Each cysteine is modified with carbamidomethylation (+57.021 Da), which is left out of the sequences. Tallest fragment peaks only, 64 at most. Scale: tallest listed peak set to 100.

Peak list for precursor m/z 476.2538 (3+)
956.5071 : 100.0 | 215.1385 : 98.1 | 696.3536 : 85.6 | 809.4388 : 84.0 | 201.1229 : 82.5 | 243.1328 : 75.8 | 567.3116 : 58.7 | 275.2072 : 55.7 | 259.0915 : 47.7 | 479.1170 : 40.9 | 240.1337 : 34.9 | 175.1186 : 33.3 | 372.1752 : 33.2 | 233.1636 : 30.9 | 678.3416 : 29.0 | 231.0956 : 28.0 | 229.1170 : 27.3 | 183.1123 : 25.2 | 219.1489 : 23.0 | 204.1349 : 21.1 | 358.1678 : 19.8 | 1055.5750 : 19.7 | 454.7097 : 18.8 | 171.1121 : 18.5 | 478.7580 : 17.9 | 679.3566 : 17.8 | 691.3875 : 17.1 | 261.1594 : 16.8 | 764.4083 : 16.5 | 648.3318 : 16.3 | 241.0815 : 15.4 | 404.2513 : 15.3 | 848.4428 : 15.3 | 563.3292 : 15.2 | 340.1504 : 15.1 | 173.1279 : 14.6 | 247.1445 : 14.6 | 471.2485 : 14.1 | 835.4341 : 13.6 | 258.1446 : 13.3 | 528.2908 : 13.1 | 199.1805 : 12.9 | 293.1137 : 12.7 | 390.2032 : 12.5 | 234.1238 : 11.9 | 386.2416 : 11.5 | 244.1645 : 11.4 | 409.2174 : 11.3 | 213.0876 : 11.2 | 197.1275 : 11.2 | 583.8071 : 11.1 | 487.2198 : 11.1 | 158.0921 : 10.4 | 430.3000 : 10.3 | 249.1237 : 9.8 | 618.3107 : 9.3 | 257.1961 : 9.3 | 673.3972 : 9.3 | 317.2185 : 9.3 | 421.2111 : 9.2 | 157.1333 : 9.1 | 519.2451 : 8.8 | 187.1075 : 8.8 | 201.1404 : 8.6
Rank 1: LEEVFLEYEKK
ID confidence: very high
Modifications: none
Formula: C67H103N13O21
Precursor mass error: +0.3 ppm
Bond coverage: 8 of 10
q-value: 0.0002
Neutral mass: 1425.740 Da
Identified fragments:
y2 275.21
y3 404.25
y4 567.31
y5 696.35
y6 809.44
y7 956.51
y7²⁺ 478.76
y8 1055.58
y8²⁺ 528.29
b2 243.13
b3 372.18
b4 471.25
b5 618.31
y2-H2O 257.20
y3-H2O 386.24
y5-H2O 678.34
y9-H2O²⁺ 583.81
y10-H2O²⁺ 648.33
a2 215.14
int EV-CO 201.12
int VF-CO 219.15
int EV 229.12
int EE-CO 231.10
int FL-CO 233.16
int EK-H2O 240.13
int EE-H2O 241.08
int VF 247.14
int EK 258.14
int EE 259.09
int FL 261.16
int EY 293.11
int FLE 390.20

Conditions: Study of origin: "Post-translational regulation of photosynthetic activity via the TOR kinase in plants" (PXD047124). Species sampled: Nicotiana benthamiana. Sample details: material: leaf; treatment: biotin labelling; time: 2 h; extract: streptavidin enrichment of biotinylated proteins. Proteins were cut into peptides with trypsin. The spectra come from Q Exactive, and fragmentation was by HCD.